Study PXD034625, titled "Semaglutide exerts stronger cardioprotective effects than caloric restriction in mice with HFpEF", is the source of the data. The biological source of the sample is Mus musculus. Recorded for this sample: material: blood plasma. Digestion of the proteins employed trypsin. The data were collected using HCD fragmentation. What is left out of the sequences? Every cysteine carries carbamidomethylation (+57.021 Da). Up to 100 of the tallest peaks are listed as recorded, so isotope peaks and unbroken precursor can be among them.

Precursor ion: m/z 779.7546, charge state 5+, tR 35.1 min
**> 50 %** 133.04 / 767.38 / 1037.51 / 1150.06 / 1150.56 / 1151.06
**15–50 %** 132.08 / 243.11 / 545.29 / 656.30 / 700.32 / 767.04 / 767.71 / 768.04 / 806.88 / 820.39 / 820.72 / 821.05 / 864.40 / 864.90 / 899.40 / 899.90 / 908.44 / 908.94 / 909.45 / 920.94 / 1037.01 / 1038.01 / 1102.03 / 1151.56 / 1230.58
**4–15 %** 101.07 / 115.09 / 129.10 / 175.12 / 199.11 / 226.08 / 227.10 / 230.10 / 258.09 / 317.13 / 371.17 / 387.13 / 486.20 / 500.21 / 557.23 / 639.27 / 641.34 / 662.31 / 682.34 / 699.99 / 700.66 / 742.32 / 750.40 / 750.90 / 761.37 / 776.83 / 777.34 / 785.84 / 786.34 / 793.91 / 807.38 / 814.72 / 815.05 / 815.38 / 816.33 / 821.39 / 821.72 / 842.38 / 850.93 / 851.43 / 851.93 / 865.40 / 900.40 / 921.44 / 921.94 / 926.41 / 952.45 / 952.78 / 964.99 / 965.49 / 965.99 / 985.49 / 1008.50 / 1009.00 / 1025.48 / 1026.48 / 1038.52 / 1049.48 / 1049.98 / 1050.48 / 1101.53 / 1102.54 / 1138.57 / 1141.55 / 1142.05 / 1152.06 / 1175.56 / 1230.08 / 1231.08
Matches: {"GSEAHCKPVASQACSINPCLN[+0.9840]GGSCLLVEDHPLCR": "98%"}
Mods: deamidation on N21; Elemental formula: C158H256N50O55S5; Monoisotopic mass: 3893.7376 Da; Error: -0.2 ppm; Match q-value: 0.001; From protein: Coagulation factor XII (F12, Q80YC5); Taxon: Mus musculus; Observed mass: 3893.737 Da; Order taken from the database: G1-A13, P18-C19, G22-L26, E29-D30, P32-C34
Explained peaks: 175.12 y1 | 545.29 y4 | 682.34 y5 | 926.41 y7 | 1025.48 y8 | 1138.57 y9 | 806.88 y14++ | 864.40 y15++ | 920.94 y16++ | 1049.48 y18++ | 699.99 y18+++ | 662.31 b13++ | 742.32 b14++ | 785.84 b15++ | 842.38 b16++ | 899.40 b17++ | 776.83 b15-H2O++ | 486.20 internal PCLN[+0.9840] | 101.07 imm Q | 133.04 imm C(cam) | 700.32 y18+++ iso1 | 700.66 y18+++ iso2 | 777.34 b15-H2O++ iso1 | 786.34 b15++ iso1 | 807.38 y14++ iso1 | 864.90 y15++ iso1 | 865.40 y15++ iso2 | 899.90 b17++ iso1 | 900.40 b17++ iso2 | 921.44 y16++ iso1 | 921.94 y16++ iso2 | 1026.48 y8 iso1 | 1049.98 y18++ iso1 | 1050.48 y18++ iso2